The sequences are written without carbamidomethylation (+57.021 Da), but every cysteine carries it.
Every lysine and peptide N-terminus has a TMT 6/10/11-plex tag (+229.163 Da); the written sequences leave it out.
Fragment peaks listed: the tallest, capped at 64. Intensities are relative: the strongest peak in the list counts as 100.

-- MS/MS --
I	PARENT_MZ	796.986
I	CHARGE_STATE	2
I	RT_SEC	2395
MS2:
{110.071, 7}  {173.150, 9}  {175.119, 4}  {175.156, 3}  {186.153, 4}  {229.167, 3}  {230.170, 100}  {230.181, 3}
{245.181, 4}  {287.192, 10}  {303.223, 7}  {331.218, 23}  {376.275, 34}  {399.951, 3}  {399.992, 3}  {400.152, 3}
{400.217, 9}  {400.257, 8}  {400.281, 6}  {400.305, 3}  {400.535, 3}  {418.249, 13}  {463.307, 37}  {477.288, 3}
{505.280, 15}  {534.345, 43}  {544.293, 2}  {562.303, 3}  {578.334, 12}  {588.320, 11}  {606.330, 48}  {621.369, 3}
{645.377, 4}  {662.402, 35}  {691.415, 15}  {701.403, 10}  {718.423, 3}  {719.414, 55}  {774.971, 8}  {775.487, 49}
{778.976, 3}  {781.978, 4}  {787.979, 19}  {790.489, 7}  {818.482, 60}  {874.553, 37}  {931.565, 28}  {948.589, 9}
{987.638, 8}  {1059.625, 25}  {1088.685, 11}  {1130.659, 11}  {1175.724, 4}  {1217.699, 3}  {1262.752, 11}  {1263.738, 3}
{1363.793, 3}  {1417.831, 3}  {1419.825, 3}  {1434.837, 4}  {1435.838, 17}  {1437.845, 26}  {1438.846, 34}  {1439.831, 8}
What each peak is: 230.170 is whole tag | 303.223 is a1 | 331.218 is b1 | 376.275 is y1 | 400.217 is int. LQAS | 418.249 is b2 | 463.307 is y2 | 477.288 is a3 | 505.280 is b3 | 534.345 is y3 | 578.334 is a4 | 588.320 is b4-H2O | 606.330 is b4 | 645.377 is y4-NH3 | 662.402 is y4 | 691.415 is a5 | 701.403 is b5-H2O | 719.414 is b5 | 775.487 is y5 | 787.979 is parent-H2O²⁺ | 790.489 is a6 | 818.482 is b6 | 874.553 is y6 | 931.565 is b7 | 987.638 is y7 | 1059.625 is b8 | 1088.685 is y8 | 1130.659 is b9 | 1175.724 is y9 | 1217.699 is b10 | 1262.752 is y10
Call: TSSTIVLQASK (confident)
Formula: C64[13C]8H127N15[15N]2O22; Cleavages seen: 10 of 10; From protein: Myosin light chain kinase, smooth muscle (Mylk, D3ZFU9); Position in protein: 339-349; Observed mass: 1591.957 Da; Residues whose order the peaks leave open: none

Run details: The sample was prepared from Rattus norvegicus. Heated tissue or blood lysates processed with modified SP3, trypsin digestion, TMT10 labelling; shotgun LC-MS/MS on Q Exactive and Orbitrap Fusion Lumos. The proteins underwent trypsin digestion. Method used for fragmentation: HCD.